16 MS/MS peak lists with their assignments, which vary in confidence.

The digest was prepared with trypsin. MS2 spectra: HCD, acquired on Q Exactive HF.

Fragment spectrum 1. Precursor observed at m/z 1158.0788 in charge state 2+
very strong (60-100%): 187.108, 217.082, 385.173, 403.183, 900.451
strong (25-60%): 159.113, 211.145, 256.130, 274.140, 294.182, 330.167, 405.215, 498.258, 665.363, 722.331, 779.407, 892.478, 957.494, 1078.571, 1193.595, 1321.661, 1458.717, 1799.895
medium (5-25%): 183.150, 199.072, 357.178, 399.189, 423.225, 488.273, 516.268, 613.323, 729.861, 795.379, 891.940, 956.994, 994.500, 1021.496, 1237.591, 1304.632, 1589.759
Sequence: SVSELPIMHQDWLNGK[Carbamidomethyl]EFK
Reliability: 0.75
What each peak is: a2+ (159.113), int. LP-CO (183.150), b2+ (187.108), int. SE-H2O (199.072), int. LP (211.145), int. SE (217.082), b3-H2O+ (256.130), b3+ (274.140), y2+ (294.182), int. SEL (330.167), b4-H2O+ (385.173), b4+ (403.183), y3-H2O+ (405.215), y3+ (423.225), a5+ (488.273), b5-H2O+ (498.258), b5+ (516.268), b6+ (613.323), y5+ (665.363), int. PIMHQD (722.331), y11++ (729.861), y6+ (779.407), y12++ (795.379), y14-NH3++ (891.940), y14++ (900.451), y15++ (956.994), y15++ M+1 (957.494), b9+ (994.500), y8+ (1078.571), y9+ (1193.595), b11+ (1237.591), y10-NH3+ (1304.632), y10+ (1321.661), y11+ (1458.717), y12+ (1589.759), y14+ (1799.895)

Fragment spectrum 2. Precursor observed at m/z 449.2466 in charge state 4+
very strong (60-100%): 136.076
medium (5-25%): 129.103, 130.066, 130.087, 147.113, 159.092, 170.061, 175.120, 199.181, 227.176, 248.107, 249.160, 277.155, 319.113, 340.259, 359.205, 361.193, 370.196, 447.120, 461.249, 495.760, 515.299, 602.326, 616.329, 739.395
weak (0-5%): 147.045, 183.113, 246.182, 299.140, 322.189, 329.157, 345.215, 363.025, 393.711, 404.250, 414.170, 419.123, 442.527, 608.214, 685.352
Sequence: LLIYYTSSLHSGVPSR selected as M+1
Reliability: 0.90
Calculated monoisotopic mass: 1791.9519 Da
What each peak is: imm(Y) (136.076), y1+ (175.120), a2+ (199.181), b2+ (227.176), int. IY-CO (249.160), int. IY (277.155), b3+ (340.259), y3+ (359.205), y7-H2O++ (361.193), y7++ (370.196), y9-H2O++ (461.249), y5+ (515.299), y6+ (602.326), y7+ (739.395)

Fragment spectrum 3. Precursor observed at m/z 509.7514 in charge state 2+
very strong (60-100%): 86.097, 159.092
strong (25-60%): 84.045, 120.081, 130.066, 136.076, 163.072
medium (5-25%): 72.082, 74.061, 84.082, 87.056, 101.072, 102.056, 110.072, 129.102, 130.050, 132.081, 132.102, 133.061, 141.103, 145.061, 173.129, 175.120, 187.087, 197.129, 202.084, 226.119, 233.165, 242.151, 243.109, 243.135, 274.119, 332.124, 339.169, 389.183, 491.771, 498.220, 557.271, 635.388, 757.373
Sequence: SNQNLLWSG
Reliability: 0.45
What each peak is: imm(Q-NH3) (84.045), imm(L/I) (86.097), imm(N) (87.056), imm(Q) (101.072), y2-H2O+ (145.061), imm(W) (159.092), y2+ (163.072), b2+ (202.084), b5+ (557.271)

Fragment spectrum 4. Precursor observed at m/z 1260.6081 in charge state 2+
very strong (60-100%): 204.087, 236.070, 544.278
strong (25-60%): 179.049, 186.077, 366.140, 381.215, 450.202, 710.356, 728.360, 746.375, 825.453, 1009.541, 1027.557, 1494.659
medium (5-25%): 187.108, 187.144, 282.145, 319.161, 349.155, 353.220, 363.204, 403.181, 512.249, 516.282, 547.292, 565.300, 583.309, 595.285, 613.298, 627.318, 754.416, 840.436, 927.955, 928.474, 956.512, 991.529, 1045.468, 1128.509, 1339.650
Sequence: TTPPSVYPLAPGSAAQTNSMVTLGC[Carbamidomethyl]
Reliability: 0.90
Calculated monoisotopic mass: 2519.2036 Da
Cleavage: one end was not made by the enzyme
What each peak is: y1+ (179.049), y2+ (236.070), b3-H2O+ (282.145), y3+ (349.155), int. PPSV (381.215), y4+ (450.202), int. PGSAAQ (512.249), int. PPSVY (544.278), b6-H2O+ (565.300), b6+ (583.309), b7-H2O+ (728.360), b7+ (746.375), b9+ (956.512), b10-H2O+ (1009.541), b10+ (1027.557)

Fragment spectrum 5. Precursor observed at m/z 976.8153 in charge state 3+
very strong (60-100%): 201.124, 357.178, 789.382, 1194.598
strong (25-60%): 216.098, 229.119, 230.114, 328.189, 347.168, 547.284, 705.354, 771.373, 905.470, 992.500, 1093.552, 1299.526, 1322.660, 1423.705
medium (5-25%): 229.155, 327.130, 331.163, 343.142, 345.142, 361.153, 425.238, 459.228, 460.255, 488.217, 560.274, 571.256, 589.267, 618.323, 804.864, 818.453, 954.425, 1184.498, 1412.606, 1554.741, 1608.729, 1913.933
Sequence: MSPLLGTRC[Carbamidomethyl]DIQMTQTTSSLSASLGDR selected as M+2
Reliability: 0.90
Calculated monoisotopic mass: 2925.3994 Da
What each peak is: int. TQT (331.163), int. QMT-H2O (343.142), y3+ (347.168), int. DIQ (357.178), int. QMT (361.153), y4+ (460.255), int. DIQM (488.217), y5+ (547.284), y6+ (618.323), y7+ (705.354), y9+ (905.470), y10+ (992.500), y11+ (1093.552), y12+ (1194.598), y13+ (1322.660), y14+ (1423.705), y15+ (1554.741)

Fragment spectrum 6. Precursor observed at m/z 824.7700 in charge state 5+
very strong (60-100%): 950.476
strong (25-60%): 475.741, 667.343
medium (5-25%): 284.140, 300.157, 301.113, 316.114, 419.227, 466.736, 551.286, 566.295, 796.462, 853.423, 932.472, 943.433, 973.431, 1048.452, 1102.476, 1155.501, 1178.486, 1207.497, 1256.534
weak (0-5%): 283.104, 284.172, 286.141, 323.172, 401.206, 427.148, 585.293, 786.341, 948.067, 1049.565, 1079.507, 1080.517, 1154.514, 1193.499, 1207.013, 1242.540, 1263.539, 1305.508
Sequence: SGSDYSLTISSLESEDFVDYYC[Carbamidomethyl]LQYASSPWTFGGGTK selected as M+2
Reliability: 0.60
What each peak is: int. PW (284.140), y5+ (419.227), y9-H2O++ (466.736), y9++ (475.741), y6+ (566.295), y7+ (667.343), y8+ (853.423), y9-H2O+ (932.472), y9+ (950.476)

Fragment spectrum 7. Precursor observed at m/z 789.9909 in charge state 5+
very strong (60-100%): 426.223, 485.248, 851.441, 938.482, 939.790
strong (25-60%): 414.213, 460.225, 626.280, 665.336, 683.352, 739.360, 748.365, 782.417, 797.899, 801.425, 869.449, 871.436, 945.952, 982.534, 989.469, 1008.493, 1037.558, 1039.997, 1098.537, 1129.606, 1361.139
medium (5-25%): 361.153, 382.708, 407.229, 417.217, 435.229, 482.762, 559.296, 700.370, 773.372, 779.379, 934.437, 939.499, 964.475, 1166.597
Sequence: VTC[Carbamidomethyl]VVVDISKDDPEVQFSWFVDDVEVHTAQTQPR
Reliability: 0.90
Calculated monoisotopic mass: 3944.8891 Da
What each peak is: b3+ (361.153), b4+ (460.225), b5+ (559.296), y6-NH3+ (683.352), y6+ (700.370), y13-H2O++ (739.360), y13++ (748.365), b14++ (779.379), y14++ (797.899), y7+ (801.425), y15++ (871.436), y8+ (938.482), y16++ (964.475), y9+ (1037.558), y10+ (1166.597)

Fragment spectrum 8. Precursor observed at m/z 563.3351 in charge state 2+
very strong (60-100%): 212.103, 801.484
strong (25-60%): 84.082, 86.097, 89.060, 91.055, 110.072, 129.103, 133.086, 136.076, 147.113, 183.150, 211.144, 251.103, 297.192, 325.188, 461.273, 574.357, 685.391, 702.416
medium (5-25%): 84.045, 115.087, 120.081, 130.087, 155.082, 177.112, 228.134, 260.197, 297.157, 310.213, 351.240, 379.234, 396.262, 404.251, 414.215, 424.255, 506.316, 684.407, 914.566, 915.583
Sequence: GGPLVQLGGSLK
Reliability: 0.99
Calculated monoisotopic mass: 1124.6554 Da
Cleavage: one end was not made by the enzyme
What each peak is: imm(Q-NH3) (84.045), imm(K-NH3) (84.082), imm(L/I) (86.097), y1-H2O+ (129.103), y1-NH3+ (130.087), y1+ (147.113), int. GP (155.082), int. PL-CO (183.150), int. PL (211.144), b3+ (212.103), int. VQ (228.134), y2+ (260.197), a4+ (297.192), int. PLV (310.213), b4+ (325.188), a5+ (396.262), y4+ (404.251), b5+ (424.255), y5+ (461.273), y10++ (506.316), y6+ (574.357), y7-H2O+ (684.407), y7-NH3+ (685.391), y7+ (702.416), y8+ (801.484), y9+ (914.566)

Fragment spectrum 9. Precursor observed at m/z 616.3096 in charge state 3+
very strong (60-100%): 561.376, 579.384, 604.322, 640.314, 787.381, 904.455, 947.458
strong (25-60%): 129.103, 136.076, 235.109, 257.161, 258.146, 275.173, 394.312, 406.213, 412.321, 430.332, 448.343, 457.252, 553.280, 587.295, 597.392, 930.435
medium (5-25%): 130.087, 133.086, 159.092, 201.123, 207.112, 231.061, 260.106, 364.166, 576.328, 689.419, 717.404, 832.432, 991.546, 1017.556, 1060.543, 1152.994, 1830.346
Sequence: RK[Carbamyl]EFLDDLFSFMQK
Reliability: 0.85
Calculated monoisotopic mass: 1845.9084 Da
What each peak is: y1-H2O+ (129.103), y1-NH3+ (130.087), int. FS-CO (207.112), int. DD (231.061), int. FS (235.109), y2-H2O+ (257.161), y2-NH3+ (258.146), int. MQ (260.106), y2+ (275.173), y3+ (406.213), b3+ (457.252), y4+ (553.280), a4+ (576.328), b4-NH3+ (587.295), b4+ (604.322), y5+ (640.314), b5+ (717.404), y6+ (787.381), b6+ (832.432), b7-NH3+ (930.435), b7+ (947.458), b8+ (1060.543)

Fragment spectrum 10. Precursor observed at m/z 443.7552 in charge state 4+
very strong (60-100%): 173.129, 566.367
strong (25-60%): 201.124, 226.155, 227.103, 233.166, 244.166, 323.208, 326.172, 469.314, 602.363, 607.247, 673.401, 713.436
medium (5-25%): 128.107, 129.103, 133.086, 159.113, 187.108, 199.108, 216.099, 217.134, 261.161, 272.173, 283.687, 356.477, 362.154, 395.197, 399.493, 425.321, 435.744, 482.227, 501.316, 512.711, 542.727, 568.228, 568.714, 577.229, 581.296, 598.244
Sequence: TVPEVSSVFIFPPKPK
Reliability: 0.90
Calculated monoisotopic mass: 1770.9920 Da
Cleavage: one end was not made by the enzyme
What each peak is: y1-H2O+ (129.103), a2+ (173.129), b2+ (201.124), y2-H2O+ (226.155), y2+ (244.166), y5++ (283.687), int. PPK (323.208), int. VPE (326.172), y4+ (469.314), y5+ (566.367), y12++ (673.401), y6+ (713.436)

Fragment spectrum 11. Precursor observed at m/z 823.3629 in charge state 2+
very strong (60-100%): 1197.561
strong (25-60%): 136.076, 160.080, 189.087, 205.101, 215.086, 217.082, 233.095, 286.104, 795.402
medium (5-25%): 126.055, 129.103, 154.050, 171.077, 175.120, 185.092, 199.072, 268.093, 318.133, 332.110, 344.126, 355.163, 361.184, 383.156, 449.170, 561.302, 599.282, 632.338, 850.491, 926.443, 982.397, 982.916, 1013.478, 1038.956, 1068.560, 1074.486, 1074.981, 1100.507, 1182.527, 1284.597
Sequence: MTQ[Deamidated]SPSSMYASLGER
Reliability: 0.99
Calculated monoisotopic mass: 1644.7124 Da
What each peak is: imm(Y) (136.076), y1+ (175.120), int. SP (185.092), int. Q[Deamidated]S-CO (189.087), int. Q[Deamidated]S-H2O (199.072), a2+ (205.101), b2-H2O+ (215.086), int. Q[Deamidated]S (217.082), b2+ (233.095), int. TQ[Deamidated]S (318.133), b3-H2O+ (344.126), y3+ (361.184), b4+ (449.170), y5+ (561.302), y11++ (599.282), y6+ (632.338), y7+ (795.402), y8+ (926.443), y9+ (1013.478), y10+ (1100.507), y11+ (1197.561), y12+ (1284.597)

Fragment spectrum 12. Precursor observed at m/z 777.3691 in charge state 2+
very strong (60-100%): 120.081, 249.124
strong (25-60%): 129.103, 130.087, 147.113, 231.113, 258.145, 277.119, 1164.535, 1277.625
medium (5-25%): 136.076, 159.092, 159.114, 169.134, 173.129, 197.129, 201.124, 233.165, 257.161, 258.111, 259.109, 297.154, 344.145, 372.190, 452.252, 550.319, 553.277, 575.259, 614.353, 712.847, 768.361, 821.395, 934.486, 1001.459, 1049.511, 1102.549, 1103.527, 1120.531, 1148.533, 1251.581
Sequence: not identified

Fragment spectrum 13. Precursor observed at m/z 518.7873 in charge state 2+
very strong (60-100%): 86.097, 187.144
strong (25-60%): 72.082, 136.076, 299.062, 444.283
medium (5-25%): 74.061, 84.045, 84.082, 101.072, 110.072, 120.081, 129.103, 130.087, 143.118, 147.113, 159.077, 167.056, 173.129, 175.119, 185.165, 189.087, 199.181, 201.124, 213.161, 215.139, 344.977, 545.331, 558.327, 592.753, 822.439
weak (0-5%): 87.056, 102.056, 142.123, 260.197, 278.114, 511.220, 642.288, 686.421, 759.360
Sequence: TINYTPSLK
Reliability: 0.99
Calculated monoisotopic mass: 1035.5601 Da
Cleavage: one end was not made by the enzyme
What each peak is: a1+ (74.061), imm(K-NH3) (84.082), imm(L/I) (86.097), imm(N) (87.056), y1-H2O+ (129.103), y1-NH3+ (130.087), imm(Y) (136.076), y1+ (147.113), int. SL-CO (173.129), a2+ (187.144), int. SL (201.124), b2+ (215.139), y2+ (260.197), int. NY (278.114), y4+ (444.283), y5+ (545.331), y7+ (822.439)

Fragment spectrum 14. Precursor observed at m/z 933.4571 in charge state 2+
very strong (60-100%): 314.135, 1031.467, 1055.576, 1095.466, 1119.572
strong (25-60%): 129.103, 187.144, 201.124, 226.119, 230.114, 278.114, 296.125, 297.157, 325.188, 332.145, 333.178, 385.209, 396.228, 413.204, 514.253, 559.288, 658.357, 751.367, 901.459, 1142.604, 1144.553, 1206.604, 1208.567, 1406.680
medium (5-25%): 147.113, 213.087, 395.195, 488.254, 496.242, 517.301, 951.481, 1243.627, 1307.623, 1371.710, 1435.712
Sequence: ETTVTQSPASLSM[Oxidation]AIGEK
Reliability: 0.99
Calculated monoisotopic mass: 1864.9088 Da
Cleavage: one end was not made by the enzyme
What each peak is: y1-H2O+ (129.103), y1+ (147.113), b2-H2O+ (213.087), b3-H2O+ (314.135), b3+ (332.145), y3+ (333.178), b4-H2O+ (413.204), b5-H2O+ (514.253), y5+ (517.301), y7+ (751.367), prec-CH4SO++ (901.459), y9+ (951.481), y11-CH4SO+ (1055.576), y11+ (1119.572), y12-CH4SO+ (1142.604), y12+ (1206.604), y14-CH4SO+ (1371.710), y14+ (1435.712)

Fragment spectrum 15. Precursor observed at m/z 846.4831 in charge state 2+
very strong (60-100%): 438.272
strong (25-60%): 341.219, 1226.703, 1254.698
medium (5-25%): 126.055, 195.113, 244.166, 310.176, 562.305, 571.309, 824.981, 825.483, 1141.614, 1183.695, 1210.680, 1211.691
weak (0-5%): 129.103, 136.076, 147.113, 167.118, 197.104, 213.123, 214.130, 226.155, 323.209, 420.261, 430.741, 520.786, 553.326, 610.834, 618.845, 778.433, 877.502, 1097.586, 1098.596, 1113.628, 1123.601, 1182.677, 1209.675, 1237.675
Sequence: GRPK[Carbamyl]APQVYTIPPPK
Reliability: 0.90
Calculated monoisotopic mass: 1690.9519 Da
What each peak is: y1-H2O+ (129.103), imm(Y) (136.076), y1+ (147.113), int. PP-CO (167.118), int. PP (195.113), b2-NH3+ (197.104), b2+ (214.130), y2-H2O+ (226.155), y2+ (244.166), y3-H2O+ (323.209), y3+ (341.219), y4-H2O+ (420.261), b8-NH3++ (430.741), y4+ (438.272), b9++ (520.786), b5+ (553.326), b10-H2O++ (562.305), b10++ (571.309), b11-H2O++ (618.845), b7+ (778.433), b8+ (877.502), b10-H2O+ (1123.601), b10+ (1141.614), y11+ (1210.680), a11+ (1226.703), b11-NH3+ (1237.675), b11+ (1254.698)

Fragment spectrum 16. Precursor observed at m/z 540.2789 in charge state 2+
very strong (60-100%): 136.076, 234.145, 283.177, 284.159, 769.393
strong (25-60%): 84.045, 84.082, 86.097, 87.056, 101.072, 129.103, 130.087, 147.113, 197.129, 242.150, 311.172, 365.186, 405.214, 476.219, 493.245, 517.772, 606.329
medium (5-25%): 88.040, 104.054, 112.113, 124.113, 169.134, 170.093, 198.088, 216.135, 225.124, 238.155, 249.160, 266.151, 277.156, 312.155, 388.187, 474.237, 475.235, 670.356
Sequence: NT[Dehydrated]LYLQMSK
Reliability: 0.85
Calculated monoisotopic mass: 1078.5481 Da
What each peak is: imm(Q-NH3) (84.045), imm(K-NH3) (84.082), imm(L/I) (86.097), a1+ (87.056), imm(Q) (101.072), imm(M) (104.054), y1-H2O+ (129.103), y1-NH3+ (130.087), imm(Y) (136.076), y1+ (147.113), int. T[Dehydrated]L-CO (169.134), a2+ (170.093), int. T[Dehydrated]L (197.129), b2+ (198.088), y2-H2O+ (216.135), y2+ (234.145), int. LQ (242.150), int. LY-CO (249.160), int. LY (277.156), a3+ (283.177), b3+ (311.172), y3+ (365.186), int. YLQ (405.214), b4+ (474.237), y4-H2O+ (475.235), y4-NH3+ (476.219), y4+ (493.245), y5+ (606.329), y6+ (769.393)